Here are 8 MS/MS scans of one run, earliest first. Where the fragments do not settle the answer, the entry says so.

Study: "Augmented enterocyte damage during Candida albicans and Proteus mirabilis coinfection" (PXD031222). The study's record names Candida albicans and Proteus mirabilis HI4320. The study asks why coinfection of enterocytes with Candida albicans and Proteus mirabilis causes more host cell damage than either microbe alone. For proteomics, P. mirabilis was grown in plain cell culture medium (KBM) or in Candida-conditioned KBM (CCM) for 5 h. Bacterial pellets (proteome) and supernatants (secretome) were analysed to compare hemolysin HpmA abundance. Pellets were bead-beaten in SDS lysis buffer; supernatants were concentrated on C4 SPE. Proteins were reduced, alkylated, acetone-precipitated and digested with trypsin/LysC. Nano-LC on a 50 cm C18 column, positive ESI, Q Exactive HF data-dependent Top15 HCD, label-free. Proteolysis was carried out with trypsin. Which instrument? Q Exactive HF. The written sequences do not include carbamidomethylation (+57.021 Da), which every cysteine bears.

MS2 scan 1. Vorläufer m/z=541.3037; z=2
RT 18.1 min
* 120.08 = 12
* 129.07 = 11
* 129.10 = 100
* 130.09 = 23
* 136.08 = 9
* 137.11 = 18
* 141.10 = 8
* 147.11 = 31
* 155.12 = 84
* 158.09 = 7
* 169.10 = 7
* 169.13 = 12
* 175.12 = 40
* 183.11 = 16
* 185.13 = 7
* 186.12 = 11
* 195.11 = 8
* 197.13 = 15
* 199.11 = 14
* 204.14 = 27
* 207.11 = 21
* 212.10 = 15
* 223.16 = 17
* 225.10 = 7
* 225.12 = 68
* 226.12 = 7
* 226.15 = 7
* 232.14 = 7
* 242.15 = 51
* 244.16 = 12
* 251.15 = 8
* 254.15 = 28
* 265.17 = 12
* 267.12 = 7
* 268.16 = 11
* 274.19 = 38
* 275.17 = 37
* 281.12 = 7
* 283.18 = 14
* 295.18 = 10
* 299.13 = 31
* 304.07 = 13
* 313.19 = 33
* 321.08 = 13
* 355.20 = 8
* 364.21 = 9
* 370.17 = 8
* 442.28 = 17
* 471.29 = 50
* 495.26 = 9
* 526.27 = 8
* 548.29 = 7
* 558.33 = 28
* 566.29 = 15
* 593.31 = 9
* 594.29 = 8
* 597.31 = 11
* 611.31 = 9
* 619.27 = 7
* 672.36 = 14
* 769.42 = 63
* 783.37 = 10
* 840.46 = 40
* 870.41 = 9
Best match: (+26)-SKAPNSPVAGK (prob. 70%)
Peak assignments:
- y1 +K, 147.11
- y2 +G, 204.14
- y3 +A, 275.17
- y5 +PV, 471.29
- y6 +S, 558.33
- y7 +N, 672.36
- y8 +P, 769.42
- y9 +A, 840.46
- b2 +(+26)-SK, 242.15
- b3 +A, 313.19
- b6 +PNS, 611.31
- y1-H2O, 129.10
- y1-NH3, 130.09
- y2-H2O, 186.12
- b2-NH3, 225.12
- b3-H2O, 295.18
- b6-H2O, 593.31
- b6-NH3, 594.29
- internal-PVA, 268.16
- internal-PNS-H2O, 281.12
- internal-PNS, 299.13
- internal-SPVA, 355.20
- internal-APNS, 370.17
- internal-PNSPV, 495.26
- internal-PNSPVA, 566.29

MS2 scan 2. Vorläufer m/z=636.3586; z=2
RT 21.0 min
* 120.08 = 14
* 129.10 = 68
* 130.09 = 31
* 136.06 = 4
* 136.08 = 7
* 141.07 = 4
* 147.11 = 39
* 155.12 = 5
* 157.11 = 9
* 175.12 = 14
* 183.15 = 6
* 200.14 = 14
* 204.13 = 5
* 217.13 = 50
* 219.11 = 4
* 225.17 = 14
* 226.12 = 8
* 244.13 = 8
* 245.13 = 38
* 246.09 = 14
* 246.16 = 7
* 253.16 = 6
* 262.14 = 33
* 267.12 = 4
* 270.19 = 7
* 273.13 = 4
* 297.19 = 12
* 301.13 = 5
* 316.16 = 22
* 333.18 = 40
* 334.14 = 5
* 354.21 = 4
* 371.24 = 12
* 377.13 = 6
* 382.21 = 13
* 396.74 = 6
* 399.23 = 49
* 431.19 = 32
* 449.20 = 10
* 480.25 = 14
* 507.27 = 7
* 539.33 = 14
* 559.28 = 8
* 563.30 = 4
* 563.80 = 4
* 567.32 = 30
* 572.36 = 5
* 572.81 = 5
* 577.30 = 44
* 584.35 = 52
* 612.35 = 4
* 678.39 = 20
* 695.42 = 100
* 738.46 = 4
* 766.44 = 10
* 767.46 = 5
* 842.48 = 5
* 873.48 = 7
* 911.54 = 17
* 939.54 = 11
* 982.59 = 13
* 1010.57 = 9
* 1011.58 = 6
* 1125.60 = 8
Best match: RIEPAKPFADK (prob. 99%)
Elemental formula: C58H94N16O16
Precursor mass error: -0.6 ppm
Bond coverage: 8 of 10
Protein: Toluene tolerance protein (PMI3658, B4EXK8)
Protein positions: 116-126
Taxon: Proteus mirabilis
Specificity: one end was not made by the enzyme
Residues the ladder does not order: R1-I2, P4-A5
Peak assignments:
- y1 +K, 147.11
- y2 +D, 262.14
- y3 +A, 333.18
- y4 +F, 480.25
- y5 +P, 577.30
- y8 +PAK, 873.48
- b2 +RI, 270.19
- b3 +E, 399.23
- b5 +PA, 567.32
- b6 +K, 695.42
- b7²⁺ +P, 396.74
- b8 +F, 939.54
- b9 +A, 1010.57
- b10 +D, 1125.60
- b10²⁺, 563.30
- y1-H2O, 129.10
- y1-NH3, 130.09
- y2-H2O, 244.13
- y5-H2O, 559.28
- b2-NH3, 253.16
- b3-NH3, 382.21
- b6-NH3, 678.39
- a3, 371.24
- a5, 539.33
- a8, 911.54
- internal-AK, 200.14
- internal-PF-CO, 217.13
- internal-FA, 219.11
- internal-PF, 245.13
- internal-PAK, 297.19
- internal-PFA, 316.16
- internal-FAD, 334.14
- internal-PFAD, 431.19
- internal-PAKPFA, 612.35
- imm F, 120.08
- b10²⁺ isotope, 563.80

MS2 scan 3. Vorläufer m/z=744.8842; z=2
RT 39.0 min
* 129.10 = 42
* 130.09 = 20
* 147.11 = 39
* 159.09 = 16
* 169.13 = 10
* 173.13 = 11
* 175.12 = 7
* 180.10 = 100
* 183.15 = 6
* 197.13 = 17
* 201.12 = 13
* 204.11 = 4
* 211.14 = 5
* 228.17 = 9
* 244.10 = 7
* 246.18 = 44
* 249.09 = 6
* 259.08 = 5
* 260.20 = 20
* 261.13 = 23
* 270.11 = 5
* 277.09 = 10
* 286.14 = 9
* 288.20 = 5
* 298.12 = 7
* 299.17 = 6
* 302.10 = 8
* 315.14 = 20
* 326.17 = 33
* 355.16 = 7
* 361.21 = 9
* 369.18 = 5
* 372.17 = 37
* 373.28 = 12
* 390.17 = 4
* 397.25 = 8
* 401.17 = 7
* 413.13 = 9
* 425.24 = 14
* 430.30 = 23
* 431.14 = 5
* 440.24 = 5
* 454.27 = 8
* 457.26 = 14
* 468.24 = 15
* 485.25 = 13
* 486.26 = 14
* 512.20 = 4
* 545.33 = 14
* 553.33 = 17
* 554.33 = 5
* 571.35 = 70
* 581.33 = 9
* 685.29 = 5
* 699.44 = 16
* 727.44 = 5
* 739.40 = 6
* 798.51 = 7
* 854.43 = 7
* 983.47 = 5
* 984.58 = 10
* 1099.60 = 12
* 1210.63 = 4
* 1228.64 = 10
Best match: IM(ox)EN(deam)GEVKPLDVK (prob. 98%)
Elemental formula: C64H109N15O23S
Precursor mass error: -0.2 ppm
Bond coverage: 8 of 12
Protein: Co-chaperonin GroES (groES, B4EXE3)
Protein positions: 48-60
Taxon: Proteus mirabilis
Residues the ladder does not order: I1-M2, N4-E6, P9-L10
Peak assignments:
- y1 +K, 147.11
- y2 +V, 246.18
- y3 +D, 361.21
- y5 +PL, 571.35
- y6 +K, 699.44
- y7 +V, 798.51
- y10 +N(deam)GE, 1099.60
- y11 +E, 1228.64
- b2 +IM(ox), 261.13
- b3 +E, 390.17
- y1-H2O, 129.10
- y1-NH3, 130.09
- y2-H2O, 228.17
- y5-H2O, 553.33
- y11-H2O, 1210.63
- b2-CH4SO, 197.13
- b3-CH4SO, 326.17
- b8-CH4SO, 854.43
- internal-GEV, 286.14
- internal-EN(deam)G, 302.10
- internal-N(deam)GEV, 401.17
- internal-PLDV, 425.24
- internal-EN(deam)GE, 431.14
- internal-EVKP, 454.27

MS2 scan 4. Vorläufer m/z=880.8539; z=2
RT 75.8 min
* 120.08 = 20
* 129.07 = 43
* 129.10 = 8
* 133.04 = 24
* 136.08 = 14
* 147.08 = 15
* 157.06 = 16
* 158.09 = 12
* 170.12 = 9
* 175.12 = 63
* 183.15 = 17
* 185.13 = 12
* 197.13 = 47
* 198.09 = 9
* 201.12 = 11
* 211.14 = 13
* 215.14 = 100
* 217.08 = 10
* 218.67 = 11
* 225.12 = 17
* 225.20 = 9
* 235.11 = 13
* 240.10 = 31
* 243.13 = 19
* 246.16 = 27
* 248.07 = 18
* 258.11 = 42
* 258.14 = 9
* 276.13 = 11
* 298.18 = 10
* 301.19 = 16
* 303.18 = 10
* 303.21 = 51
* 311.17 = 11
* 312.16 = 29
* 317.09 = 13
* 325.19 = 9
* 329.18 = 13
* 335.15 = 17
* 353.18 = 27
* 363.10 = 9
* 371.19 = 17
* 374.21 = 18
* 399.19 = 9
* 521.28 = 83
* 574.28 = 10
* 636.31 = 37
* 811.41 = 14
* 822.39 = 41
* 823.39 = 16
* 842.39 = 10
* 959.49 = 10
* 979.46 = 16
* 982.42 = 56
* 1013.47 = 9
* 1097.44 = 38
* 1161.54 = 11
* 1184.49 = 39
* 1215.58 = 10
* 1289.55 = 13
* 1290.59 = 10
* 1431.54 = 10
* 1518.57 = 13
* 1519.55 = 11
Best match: EISSCSN(deam)CWDFQAR (prob. 99%)
Elemental formula: C72H105N21O27S2
Precursor mass error: +0.1 ppm
Bond coverage: 11 of 13
Protein: Serine--tRNA ligase (serS, B4EV93)
Protein positions: 354-367
Taxon: Proteus mirabilis
Residues the ladder does not order: E1-I2, S4-C5
Peak assignments:
- y1 +R, 175.12
- y2 +A, 246.16
- y3 +Q, 374.21
- y4 +F, 521.28
- y5 +D, 636.31
- y6 +W, 822.39
- y7 +C, 982.42
- y8 +N(deam), 1097.44
- y9 +S, 1184.49
- y11 +SC, 1431.54
- y12 +S, 1518.57
- b2 +EI, 243.13
- y1-NH3, 158.09
- b2-H2O, 225.12
- b3-H2O, 312.16
- b4-H2O, 399.19
- a2, 215.14
- internal-IS, 201.12
- internal-SC, 248.07
- internal-FQ, 276.13
- internal-CSN(deam), 363.10
- imm F, 120.08
- imm C(cam), 133.04

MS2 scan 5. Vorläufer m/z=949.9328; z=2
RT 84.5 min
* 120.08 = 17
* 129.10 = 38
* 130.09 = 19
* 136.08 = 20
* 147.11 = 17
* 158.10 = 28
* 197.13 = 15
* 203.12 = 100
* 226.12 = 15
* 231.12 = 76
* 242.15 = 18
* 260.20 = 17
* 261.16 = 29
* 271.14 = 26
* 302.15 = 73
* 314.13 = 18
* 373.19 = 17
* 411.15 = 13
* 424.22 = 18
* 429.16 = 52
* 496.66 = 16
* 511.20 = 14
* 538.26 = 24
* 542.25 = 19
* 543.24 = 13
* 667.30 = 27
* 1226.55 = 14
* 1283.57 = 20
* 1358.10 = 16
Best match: MVAAQN(deam)GPTDFVENYNK (prob. 85%)
Elemental formula: C82H123N21O29S
Precursor mass error: -0.3 ppm
Bond coverage: 10 of 16
Protein: Thymidine phosphorylase (deoA, B4EWA3)
Protein positions: 316-332
Taxon: Proteus mirabilis
Residues the ladder does not order: M1-V2, Q5-N6, P8-V12
Peak assignments:
- y1 +K, 147.11
- y2 +N, 261.16
- y3 +Y, 424.22
- y4 +N, 538.26
- y5 +E, 667.30
- y10, 1226.55
- y11 +G, 1283.57
- b2 +MV, 231.12
- b3 +A, 302.15
- b4 +A, 373.19
- y1-H2O, 129.10
- y1-NH3, 130.09
- a2, 203.12
- internal-VAA, 242.15
- internal-AAQ, 271.14
- internal-PTD, 314.13
- imm F, 120.08
- imm Y, 136.08

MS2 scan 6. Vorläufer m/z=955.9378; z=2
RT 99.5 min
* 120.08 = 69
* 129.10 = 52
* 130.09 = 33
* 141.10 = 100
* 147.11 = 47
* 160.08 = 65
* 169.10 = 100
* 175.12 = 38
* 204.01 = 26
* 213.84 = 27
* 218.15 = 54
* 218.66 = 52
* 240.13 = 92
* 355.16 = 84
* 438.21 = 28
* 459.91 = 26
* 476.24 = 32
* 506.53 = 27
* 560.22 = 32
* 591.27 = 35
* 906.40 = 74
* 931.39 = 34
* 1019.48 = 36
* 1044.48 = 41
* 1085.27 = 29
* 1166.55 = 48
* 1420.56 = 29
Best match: MTPAADGTFISIDDEEAK (prob. 90%)
Elemental formula: C81H127N19O32S
Precursor mass error: -0.2 ppm
Bond coverage: 7 of 17
Protein: NADH-quinone oxidoreductase (nuoG, B4EZC5)
Protein positions: 71-88
Taxon: Proteus mirabilis
Specificity: one end was not made by the enzyme
Residues the ladder does not order: M1-T8, S11-D13
Peak assignments:
- y1 +K, 147.11
- y2 +A, 218.15
- y4 +EE, 476.24
- y5 +D, 591.27
- y8 +SID, 906.40
- y9 +I, 1019.48
- y10 +F, 1166.55
- y1-H2O, 129.10
- y1-NH3, 130.09
- internal-PAA, 240.13
- internal-PAAD, 355.16
- imm F, 120.08

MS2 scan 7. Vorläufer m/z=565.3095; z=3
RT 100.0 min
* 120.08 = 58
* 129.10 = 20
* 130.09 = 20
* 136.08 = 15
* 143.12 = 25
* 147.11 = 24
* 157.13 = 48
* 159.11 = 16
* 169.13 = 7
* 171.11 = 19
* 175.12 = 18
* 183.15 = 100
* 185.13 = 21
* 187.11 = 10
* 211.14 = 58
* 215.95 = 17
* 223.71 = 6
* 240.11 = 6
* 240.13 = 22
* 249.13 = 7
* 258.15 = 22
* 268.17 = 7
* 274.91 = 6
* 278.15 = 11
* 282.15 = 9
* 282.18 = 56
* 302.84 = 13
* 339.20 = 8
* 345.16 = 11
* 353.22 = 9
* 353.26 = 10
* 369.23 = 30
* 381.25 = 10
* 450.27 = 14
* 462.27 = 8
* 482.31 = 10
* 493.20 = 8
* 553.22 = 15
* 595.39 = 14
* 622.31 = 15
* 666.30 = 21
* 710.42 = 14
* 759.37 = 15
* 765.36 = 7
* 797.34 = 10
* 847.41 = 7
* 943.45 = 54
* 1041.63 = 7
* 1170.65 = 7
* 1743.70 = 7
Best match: ALPLAVSVPSHCALMK (prob. 99%)
Elemental formula: C75H128N20O20S2
Precursor mass error: +0.7 ppm
Bond coverage: 8 of 15
Protein: Malonyl CoA-acyl carrier protein transacylase (fabD, B4ETC8)
Protein positions: 191-206
Taxon: Proteus mirabilis
Residues the ladder does not order: A1-L2, L4-V8, P9-S10, A13-L14
Peak assignments:
- y1 +K, 147.11
- y2 +M, 278.15
- y4 +AL, 462.27
- y5 +C, 622.31
- y6 +H, 759.37
- y8 +PS, 943.45
- b2 +AL, 185.13
- b3 +P, 282.18
- y1-H2O, 129.10
- y1-NH3, 130.09
- a2, 157.13
- internal-AVS-H2O, 240.13
- internal-AVS, 258.15
- internal-CAL, 345.16
- internal-PLAV, 381.25
- internal-PSHCA, 553.22
- internal-PSHCAL, 666.30

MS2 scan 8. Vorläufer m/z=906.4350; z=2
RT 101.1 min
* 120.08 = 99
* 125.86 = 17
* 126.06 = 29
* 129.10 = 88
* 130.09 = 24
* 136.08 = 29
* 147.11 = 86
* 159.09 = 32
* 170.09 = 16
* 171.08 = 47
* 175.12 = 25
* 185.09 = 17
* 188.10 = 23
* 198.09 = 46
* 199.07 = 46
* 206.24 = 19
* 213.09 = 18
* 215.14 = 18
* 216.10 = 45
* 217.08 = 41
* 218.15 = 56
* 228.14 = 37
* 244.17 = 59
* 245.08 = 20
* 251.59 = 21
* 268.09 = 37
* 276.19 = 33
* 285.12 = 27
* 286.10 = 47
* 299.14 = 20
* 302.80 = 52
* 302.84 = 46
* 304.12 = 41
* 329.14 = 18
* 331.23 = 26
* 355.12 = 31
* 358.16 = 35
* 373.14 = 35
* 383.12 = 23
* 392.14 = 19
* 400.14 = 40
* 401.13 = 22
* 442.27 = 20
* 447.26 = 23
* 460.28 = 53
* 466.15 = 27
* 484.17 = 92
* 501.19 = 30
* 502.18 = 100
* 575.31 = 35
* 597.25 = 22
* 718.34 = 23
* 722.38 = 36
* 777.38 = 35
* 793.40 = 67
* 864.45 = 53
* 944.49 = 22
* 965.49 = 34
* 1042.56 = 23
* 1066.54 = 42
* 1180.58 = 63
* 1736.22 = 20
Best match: QSSDTLNTTAAFDELAK (prob. 99%)
Elemental formula: C76H122N20O31
Precursor mass error: -1.7 ppm
Bond coverage: 12 of 16
Protein: Ubiquinol oxidase subunit 2 (cyoA, B4EU46)
Protein positions: 240-256
Taxon: Proteus mirabilis
Residues the ladder does not order: Q1-S2, S3-L6
Peak assignments:
- y1 +K, 147.11
- y2 +A, 218.15
- y3 +L, 331.23
- y4 +E, 460.28
- y5 +D, 575.31
- y6 +F, 722.38
- y7 +A, 793.40
- y8 +A, 864.45
- y9 +T, 965.49
- y10 +T, 1066.54
- y11 +N, 1180.58
- b2 +QS, 216.10
- y1-H2O, 129.10
- y1-NH3, 130.09
- y4-H2O, 442.27
- b2-H2O, 198.09
- b2-NH3, 199.07
- b3-H2O, 285.12
- b3-NH3, 286.10
- b4-H2O, 400.14
- b4-NH3, 401.13
- b5-H2O, 501.19
- b5-NH3, 502.18
- a2, 188.10
- internal-TL, 215.14
- internal-DT, 217.08
- internal-LN, 228.14
- internal-SDT, 304.12
- internal-DEL, 358.16
- internal-FDE, 392.14
- imm F, 120.08